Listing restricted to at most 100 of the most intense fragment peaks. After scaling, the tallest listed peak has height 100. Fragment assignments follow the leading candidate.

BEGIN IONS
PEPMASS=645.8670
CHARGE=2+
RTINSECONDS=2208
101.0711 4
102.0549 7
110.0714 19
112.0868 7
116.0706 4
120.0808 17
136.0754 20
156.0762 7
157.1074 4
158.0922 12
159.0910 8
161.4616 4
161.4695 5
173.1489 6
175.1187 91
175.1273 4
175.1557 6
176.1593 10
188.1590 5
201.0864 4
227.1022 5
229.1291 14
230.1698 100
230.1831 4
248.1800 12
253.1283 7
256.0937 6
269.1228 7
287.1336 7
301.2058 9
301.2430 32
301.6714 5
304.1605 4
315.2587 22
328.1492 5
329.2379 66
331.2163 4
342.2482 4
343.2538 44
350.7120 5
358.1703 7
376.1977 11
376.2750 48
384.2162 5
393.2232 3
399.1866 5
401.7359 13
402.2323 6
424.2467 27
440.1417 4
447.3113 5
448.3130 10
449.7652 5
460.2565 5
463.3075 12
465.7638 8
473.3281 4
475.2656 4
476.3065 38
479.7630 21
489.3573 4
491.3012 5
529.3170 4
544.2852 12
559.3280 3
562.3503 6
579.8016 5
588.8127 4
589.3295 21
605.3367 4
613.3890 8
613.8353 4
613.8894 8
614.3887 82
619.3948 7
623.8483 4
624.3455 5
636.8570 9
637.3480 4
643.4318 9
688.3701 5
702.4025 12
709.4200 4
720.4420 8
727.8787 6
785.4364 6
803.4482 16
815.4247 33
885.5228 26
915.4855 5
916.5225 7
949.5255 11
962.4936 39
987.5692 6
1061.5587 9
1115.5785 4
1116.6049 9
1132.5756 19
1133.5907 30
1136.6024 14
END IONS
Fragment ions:
m/z 175.1187: y1
m/z 304.1605: y2
m/z 589.3295: y5
m/z 815.4247: y7
m/z 962.4936: y8
m/z 329.2379: b1
m/z 476.3065: b2
m/z 702.4025: b4
m/z 803.4482: b5
m/z 987.5692: b7
m/z 1116.6049: b8
m/z 157.1074: y1-18
m/z 158.0922: y1-17
m/z 287.1336: y2-17
m/z 358.1703: y3-17
m/z 785.4364: b5-18
m/z 301.2430: a1
m/z 448.3130: a2
m/z 636.8570: precursor-18(2+)
m/z 637.3480: precursor-17(2+)
m/z 328.1492: int(PET)
m/z 102.0549: imm. E
m/z 112.0868: imm. R-17
m/z 120.0808: imm. F
m/z 230.1698: cleaved tag
Proposed peptide: [+229.1629]-VFPETLAER
ID confidence: 99%
Modified residues: a TMT 6/10/11-plex tag on the N-terminus | Formula: C56[13C]4H96N13[15N]O17 | Theoretical neutral mass: 1289.7182 Da | Precursor error: +0.9 ppm | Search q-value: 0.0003 | Observed mass: 1289.719 Da | Residues the ladder does not order: P3-E4, L6-A7

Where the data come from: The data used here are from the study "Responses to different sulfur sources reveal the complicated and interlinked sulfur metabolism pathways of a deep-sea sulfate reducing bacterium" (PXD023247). The specimen is from Oceanidesulfovibrio marinus. The sample: run type: fraction series; strain: CS1; material: cells. The protease here was trypsin. Mass spectrometer: Q Exactive Plus. Fragmentation method: HCD.